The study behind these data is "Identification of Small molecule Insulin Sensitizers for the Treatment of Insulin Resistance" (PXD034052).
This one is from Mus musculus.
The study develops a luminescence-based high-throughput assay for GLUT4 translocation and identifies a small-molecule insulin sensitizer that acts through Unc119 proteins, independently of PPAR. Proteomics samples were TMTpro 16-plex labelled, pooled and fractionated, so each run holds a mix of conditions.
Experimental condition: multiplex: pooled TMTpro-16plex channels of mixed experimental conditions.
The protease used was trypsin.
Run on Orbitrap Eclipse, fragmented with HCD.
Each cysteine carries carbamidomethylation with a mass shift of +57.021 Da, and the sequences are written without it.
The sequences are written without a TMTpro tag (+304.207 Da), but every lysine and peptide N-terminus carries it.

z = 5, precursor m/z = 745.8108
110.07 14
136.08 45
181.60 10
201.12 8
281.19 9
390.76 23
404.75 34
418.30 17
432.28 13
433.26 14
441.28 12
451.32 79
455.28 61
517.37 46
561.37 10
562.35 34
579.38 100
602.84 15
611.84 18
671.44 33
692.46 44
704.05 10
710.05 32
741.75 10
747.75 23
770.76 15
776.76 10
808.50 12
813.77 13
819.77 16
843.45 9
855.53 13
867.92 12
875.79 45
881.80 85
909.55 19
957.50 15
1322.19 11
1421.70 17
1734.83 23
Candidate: LVPGHTPSEPQLRPEGQLSEADLNYLQK
Estimated confidence: confident, 99%
Chemical formula: C153[13C]14H268N40[15N]4O51; Calculated monoisotopic mass: 3724.0081 Da; Error: +2.5 ppm; Share of listed intensity explained: 78%; Cleavages seen: 16 of 27; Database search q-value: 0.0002; Organism: Mus musculus; Residues the ladder does not order: P3-G4, P7-E9, P10-Q17, L23-N24
Marked peaks:
110.07 14 immonium H
136.08 45 immonium Y
181.60 10 none
201.12 8 internal-LS
281.19 9 none
390.76 23 none
404.75 34 b5²⁺
418.30 17 b1
432.28 13 none
433.26 14 none
441.28 12 none
451.32 79 y1
455.28 61 b6²⁺
517.37 46 b2
561.37 10 y2-H2O
562.35 34 y2-NH3
579.38 100 y2
602.84 15 b9-H2O²⁺
611.84 18 b9²⁺
671.44 33 b4
692.46 44 y3
704.05 10 none
710.05 32 b17³⁺
741.75 10 none
747.75 23 b18³⁺
770.76 15 none
776.76 10 b19³⁺
808.50 12 b5
813.77 13 none
819.77 16 b20³⁺
843.45 9 b21³⁺
855.53 13 y4
867.92 12 none
875.79 45 none
881.80 85 b22³⁺
909.55 19 b6
957.50 15 b24³⁺
1322.19 11 b22²⁺
1421.70 17 none
1734.83 23 none